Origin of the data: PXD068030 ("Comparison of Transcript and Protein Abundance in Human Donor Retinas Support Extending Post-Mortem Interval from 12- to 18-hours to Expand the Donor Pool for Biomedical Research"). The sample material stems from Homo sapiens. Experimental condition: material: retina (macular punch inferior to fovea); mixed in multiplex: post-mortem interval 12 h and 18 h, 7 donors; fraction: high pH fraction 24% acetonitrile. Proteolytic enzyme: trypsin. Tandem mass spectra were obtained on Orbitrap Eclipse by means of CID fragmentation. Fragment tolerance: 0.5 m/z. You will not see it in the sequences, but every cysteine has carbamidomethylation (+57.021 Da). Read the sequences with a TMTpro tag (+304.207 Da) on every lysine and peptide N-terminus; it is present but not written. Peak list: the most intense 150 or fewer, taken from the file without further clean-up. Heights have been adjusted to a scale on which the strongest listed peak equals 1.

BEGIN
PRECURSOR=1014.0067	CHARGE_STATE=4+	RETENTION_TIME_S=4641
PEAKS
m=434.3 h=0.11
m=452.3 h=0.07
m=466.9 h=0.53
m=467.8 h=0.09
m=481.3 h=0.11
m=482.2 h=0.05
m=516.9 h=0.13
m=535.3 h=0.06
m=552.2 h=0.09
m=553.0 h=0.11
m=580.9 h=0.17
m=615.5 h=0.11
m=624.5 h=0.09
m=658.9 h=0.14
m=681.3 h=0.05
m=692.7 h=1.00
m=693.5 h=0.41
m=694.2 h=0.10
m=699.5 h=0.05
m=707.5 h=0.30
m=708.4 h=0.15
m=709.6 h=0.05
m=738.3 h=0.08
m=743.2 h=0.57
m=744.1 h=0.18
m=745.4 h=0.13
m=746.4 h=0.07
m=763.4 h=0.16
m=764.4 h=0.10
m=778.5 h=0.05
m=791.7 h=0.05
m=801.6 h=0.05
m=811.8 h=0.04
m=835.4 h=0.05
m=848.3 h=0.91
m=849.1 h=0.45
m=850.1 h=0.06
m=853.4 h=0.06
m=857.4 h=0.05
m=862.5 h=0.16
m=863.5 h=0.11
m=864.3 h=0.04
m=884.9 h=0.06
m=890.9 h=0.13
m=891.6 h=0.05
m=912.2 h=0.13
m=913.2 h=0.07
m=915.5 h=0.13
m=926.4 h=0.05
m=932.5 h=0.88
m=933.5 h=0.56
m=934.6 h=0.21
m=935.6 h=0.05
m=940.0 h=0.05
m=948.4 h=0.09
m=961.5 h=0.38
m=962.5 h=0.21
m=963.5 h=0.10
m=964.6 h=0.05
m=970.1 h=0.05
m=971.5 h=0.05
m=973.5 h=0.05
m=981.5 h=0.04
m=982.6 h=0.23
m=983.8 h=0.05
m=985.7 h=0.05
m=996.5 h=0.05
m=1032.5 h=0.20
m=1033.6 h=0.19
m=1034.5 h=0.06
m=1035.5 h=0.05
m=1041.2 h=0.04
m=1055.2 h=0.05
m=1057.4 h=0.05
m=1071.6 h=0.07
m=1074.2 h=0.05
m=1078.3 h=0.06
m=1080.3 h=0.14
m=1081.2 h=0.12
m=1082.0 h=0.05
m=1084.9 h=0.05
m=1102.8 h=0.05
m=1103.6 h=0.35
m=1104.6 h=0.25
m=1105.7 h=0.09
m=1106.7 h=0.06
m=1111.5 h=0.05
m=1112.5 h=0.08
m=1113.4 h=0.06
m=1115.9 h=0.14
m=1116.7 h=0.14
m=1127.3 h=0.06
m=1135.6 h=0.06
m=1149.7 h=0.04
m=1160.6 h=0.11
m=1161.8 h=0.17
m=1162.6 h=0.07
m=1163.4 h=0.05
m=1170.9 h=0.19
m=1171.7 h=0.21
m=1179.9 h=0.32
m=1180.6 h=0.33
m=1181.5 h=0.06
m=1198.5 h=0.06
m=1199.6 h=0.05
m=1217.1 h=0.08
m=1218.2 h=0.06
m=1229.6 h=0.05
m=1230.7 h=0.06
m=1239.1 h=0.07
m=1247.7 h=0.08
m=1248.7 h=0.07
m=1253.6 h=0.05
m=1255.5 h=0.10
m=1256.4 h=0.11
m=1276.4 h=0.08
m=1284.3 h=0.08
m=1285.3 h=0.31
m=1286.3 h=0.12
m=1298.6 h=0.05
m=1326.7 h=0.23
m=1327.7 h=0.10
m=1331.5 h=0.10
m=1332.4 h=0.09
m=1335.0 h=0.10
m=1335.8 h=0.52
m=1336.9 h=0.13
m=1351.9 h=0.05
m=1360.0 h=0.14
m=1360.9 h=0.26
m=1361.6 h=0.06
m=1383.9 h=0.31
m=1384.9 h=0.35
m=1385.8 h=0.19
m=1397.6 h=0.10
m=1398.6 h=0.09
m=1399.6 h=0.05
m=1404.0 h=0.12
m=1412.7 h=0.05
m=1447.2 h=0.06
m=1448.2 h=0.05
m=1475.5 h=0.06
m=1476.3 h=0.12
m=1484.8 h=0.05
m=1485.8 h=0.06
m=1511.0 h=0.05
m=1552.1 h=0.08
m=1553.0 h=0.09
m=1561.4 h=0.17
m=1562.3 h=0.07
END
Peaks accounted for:
707.5	y6
778.5	y7 +A
932.5	y9 +PG
466.9	y9(2+)
692.7	y14(2+)
1484.8	y15 +T
743.2	y15(2+)
912.2	y18(2+) +QPI
1331.5	y25(2+)
1360.0	y26(2+) +G
699.5	b4
862.5	b5 +Y
961.5	b6 +V
1032.5	b7 +A
1103.6	b8 +A
1160.6	b9 +G
1247.7	b10 +S
1080.3	b18(2+)
1179.9	b20(2+) +AQ
915.5	y9-NH3
681.3	b4-H2O
1383.9	y14 or b24(2+)
708.4	y6 iso1
863.5	b5 iso1
933.5	y9 iso1
962.5	b6 iso1
1104.6	b8 iso1
1248.7	b10 iso1
Sequence: GSYSYVAAGSSGNDYDLM(+15.99)AQPITPGPSIPGAPQPIPR with an M+1 precursor, unlikely, 35% or GSYSYVAAGSSGN(+0.98)DYDLM(+15.99)AQPITPGPSIPGAPQPIPR, unlikely, 30% or GSYSYVAAGSSGNDYDLM(+15.99)AQPITPGPSIPGAPQ(+0.98)PIPR, unlikely, 10% or GSYSYVAAGSSGNDYDLM(+15.99)AQ(+0.98)PITPGPSIPGAPQPIPR, unlikely, 5%
Taxon: Homo sapiens; Measured neutral mass: 4051.998 Da (M+1 peak)